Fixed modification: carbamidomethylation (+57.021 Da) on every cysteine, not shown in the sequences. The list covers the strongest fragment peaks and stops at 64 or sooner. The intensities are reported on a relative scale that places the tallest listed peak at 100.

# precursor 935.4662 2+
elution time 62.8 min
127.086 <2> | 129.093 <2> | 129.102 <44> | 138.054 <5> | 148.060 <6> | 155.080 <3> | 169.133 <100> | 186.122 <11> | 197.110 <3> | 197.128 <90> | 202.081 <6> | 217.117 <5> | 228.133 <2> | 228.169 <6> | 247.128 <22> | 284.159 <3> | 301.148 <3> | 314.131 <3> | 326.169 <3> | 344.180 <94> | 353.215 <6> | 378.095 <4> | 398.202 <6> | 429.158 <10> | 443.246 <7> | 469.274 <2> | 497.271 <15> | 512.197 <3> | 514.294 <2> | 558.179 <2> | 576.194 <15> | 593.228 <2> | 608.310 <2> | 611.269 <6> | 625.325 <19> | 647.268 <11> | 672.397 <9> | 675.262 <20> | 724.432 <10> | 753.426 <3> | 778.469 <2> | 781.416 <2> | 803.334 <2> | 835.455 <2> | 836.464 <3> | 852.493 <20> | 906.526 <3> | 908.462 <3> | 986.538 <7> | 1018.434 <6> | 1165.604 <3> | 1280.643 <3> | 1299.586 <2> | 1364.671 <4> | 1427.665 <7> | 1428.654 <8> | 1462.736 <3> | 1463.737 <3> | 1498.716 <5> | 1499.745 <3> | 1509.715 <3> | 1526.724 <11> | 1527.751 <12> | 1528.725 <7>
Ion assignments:
m/z 148.06: y1
m/z 228.17: b2
m/z 247.13: y2
m/z 284.16: int. PVS
m/z 301.15: int. VSN
m/z 314.13: int. PTD
m/z 326.17: y3-H2O
m/z 344.18: y3
m/z 378.10: int. DDM(+15.99)
m/z 398.20: int. PVSN
m/z 429.16: int. PTDD
m/z 443.25: y4
m/z 497.27: int. PVSNV
m/z 576.19: int. PTDDM(+15.99)
m/z 625.33: int. PVSNVQ
m/z 675.26: int. PTDDM(+15.99)V
m/z 724.43: b7
m/z 835.46: b8-NH3
m/z 852.49: b8
m/z 1018.43: y9
m/z 1165.60: b11
m/z 1280.64: b12
m/z 1427.67: b13
m/z 1462.74: b14-CH4SO
m/z 1463.74: b14-CH4SO iso1
m/z 1509.72: b14-NH3
m/z 1526.72: b14
Leading candidate: VKPVSNVQPTDDM(+15.99)VPVE (0.99)
Mods: oxidation on M13
Precursor mass error: -0.6 ppm
Share of listed intensity explained: 44%
Cleavages seen: 9 of 16
Species: Bacillus subtilis
Observed mass: 1868.918 Da
Order taken from the database: V1-K2, P3-V7, P9-D11

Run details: Organism of origin: Bacillus subtilis subsp. subtilis str. 168. Sample conditions: strain: 168 trp+; material: cells (intracellular proteins); extract: Lys-C digest; method: Q Exactive, HCD. Fragmentation type: HCD.